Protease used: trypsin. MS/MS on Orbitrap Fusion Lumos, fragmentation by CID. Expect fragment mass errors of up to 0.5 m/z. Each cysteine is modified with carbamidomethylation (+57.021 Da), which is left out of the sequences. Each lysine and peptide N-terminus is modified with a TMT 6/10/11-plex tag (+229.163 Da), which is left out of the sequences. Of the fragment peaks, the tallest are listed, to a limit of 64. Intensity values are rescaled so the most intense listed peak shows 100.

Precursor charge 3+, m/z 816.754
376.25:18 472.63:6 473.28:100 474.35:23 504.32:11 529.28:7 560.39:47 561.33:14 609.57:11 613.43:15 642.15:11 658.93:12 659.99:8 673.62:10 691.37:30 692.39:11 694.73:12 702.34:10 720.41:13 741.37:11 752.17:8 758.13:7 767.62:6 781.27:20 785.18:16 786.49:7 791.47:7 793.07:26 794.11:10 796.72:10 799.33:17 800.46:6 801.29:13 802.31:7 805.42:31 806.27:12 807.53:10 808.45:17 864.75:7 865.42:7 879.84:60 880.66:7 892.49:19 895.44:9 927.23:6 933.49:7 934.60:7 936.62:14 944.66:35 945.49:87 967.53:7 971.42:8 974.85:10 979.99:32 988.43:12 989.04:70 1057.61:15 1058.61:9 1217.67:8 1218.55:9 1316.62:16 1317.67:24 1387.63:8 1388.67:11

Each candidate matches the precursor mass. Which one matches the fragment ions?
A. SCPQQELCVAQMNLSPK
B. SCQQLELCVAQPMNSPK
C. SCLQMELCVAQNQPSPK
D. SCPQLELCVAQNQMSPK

D
Matched fragment ions of the b and y series: 5 for A, 5 for B, 5 for C and 11 for D.

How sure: 99%
Peak labels: 376.25 is y1, 473.28 is y2, 560.39 is y3, 691.37 is y4, 933.49 is y6, 702.34 is b4, 529.28 is b7^2, 1217.67 is b8, 609.57 is b8^2, 1316.62 is b9, 658.93 is b9^2, 1387.63 is b10, 694.73 is b10^2, 879.84 is b13^2, 988.43 is b15^2, 808.45 is y12-H2O^2, 1057.61 is b7 or y16-H2O^2, 474.35 is y2 13C, 561.33 is y3 13C, 692.39 is y4 13C